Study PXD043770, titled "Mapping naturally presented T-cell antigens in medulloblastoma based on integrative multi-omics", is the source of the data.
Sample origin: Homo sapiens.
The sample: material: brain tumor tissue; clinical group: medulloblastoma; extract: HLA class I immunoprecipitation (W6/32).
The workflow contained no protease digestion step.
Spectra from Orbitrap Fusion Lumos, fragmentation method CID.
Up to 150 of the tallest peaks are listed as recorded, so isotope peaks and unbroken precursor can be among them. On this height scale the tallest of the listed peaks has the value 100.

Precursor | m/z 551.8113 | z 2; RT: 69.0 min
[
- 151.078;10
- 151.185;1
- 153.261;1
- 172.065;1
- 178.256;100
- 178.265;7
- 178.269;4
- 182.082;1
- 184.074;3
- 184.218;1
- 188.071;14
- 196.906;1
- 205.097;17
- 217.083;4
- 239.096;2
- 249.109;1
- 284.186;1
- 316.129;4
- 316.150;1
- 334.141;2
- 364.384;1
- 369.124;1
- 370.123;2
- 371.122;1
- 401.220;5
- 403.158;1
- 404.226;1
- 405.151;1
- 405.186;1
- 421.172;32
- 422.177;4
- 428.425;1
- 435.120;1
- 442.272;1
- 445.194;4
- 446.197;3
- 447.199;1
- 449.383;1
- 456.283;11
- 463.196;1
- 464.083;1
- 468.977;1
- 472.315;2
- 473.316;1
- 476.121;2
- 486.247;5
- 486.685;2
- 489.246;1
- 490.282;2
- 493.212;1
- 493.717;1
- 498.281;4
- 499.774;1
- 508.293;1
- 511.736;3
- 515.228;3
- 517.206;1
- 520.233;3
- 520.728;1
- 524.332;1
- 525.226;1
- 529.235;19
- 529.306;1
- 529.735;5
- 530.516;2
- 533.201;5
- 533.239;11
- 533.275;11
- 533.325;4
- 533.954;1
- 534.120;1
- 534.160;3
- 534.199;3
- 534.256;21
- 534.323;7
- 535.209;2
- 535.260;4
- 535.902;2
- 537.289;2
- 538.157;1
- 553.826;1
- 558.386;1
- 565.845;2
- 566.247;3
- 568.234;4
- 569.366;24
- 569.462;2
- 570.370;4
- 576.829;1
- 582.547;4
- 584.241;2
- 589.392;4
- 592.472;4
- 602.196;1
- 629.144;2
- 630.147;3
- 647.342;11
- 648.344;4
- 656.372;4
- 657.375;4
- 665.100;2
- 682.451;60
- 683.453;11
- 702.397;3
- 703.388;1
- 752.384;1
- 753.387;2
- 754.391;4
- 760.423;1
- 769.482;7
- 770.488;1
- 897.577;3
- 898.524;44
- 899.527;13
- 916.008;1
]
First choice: KVDIIISEW
Estimated confidence: high, 99%
Modifications: none | Elemental formula: C52H83N11O15 | Calculated monoisotopic mass: 1101.6070 Da | Error: +0.9 ppm | Cleavages seen: 6 of 8 | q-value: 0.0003 | Order taken from the database: K1-D3
Matched peaks: 205.10 = y1; 217.08 = SE internal; 316.13 = y2-H2O; 334.14 = y2; 403.16 = y3-H2O; 421.17 = y3; 422.18 = y3 M+1; 456.28 = b4; 534.26 = y4; 535.26 = y4 M+1; 569.37 = b5; 570.37 = b5 M+1; 647.34 = y5; 648.34 = y5 M+1; 682.45 = b6; 683.45 = b6 M+1; 760.42 = y6; 769.48 = b7; 770.49 = b7 M+1; 898.52 = b8; 899.53 = b8 M+1